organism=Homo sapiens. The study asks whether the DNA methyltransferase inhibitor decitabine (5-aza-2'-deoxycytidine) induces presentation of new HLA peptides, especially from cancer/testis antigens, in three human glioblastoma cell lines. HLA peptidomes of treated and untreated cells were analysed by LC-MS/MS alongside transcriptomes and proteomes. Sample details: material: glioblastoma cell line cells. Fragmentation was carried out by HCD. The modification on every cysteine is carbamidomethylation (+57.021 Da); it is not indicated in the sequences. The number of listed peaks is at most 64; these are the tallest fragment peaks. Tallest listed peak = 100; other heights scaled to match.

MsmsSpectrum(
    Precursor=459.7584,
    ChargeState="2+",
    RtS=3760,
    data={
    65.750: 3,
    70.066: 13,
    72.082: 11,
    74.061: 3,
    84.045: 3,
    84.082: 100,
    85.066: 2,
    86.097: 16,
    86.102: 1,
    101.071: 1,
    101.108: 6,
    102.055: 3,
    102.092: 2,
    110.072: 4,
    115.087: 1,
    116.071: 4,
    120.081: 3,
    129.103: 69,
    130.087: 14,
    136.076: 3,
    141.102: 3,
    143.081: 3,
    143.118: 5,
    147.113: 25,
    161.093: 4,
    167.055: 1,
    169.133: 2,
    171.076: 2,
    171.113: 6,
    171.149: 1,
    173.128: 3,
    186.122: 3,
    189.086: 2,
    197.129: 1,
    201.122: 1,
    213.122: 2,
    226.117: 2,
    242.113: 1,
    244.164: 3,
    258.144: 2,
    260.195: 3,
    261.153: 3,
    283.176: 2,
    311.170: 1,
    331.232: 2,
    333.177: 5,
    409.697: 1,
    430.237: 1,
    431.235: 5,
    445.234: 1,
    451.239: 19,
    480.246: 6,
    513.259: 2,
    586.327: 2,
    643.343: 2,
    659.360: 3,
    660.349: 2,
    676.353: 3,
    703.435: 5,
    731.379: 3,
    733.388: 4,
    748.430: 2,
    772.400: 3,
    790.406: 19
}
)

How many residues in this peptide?
Peptide length = 9 residues.

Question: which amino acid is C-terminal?
Residue: lysine (K).

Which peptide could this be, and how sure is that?
* KGGPVFGEK | 0.99

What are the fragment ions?
70.066 = imm(P); 72.082 = imm(V); 84.045 = imm(E-H2O); 84.082 = imm(K-NH3); 101.108 = a1; 102.055 = imm(E); 120.081 = imm(F); 129.103 = y1-H2O; 130.087 = y1-NH3; 147.113 = y1; 186.122 = b2; 226.117 = b3-NH3; 258.144 = y2-H2O; 311.170 = int GGPV; 333.177 = y3; 451.239 = parent-NH3^2+; 480.246 = y4; 733.388 = y7; 772.400 = b8; 790.406 = y8

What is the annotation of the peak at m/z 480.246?
The peak at m/z 480.246 is y4: the last 4 residues (FGEK), charge 1+.

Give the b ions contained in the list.
b2 and b8.

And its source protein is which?
Protein O-linked-mannose beta-1,2-N-acetylglucosaminyltransferase 1 (POMGNT1, Q8WZA1), residues 216 to 224.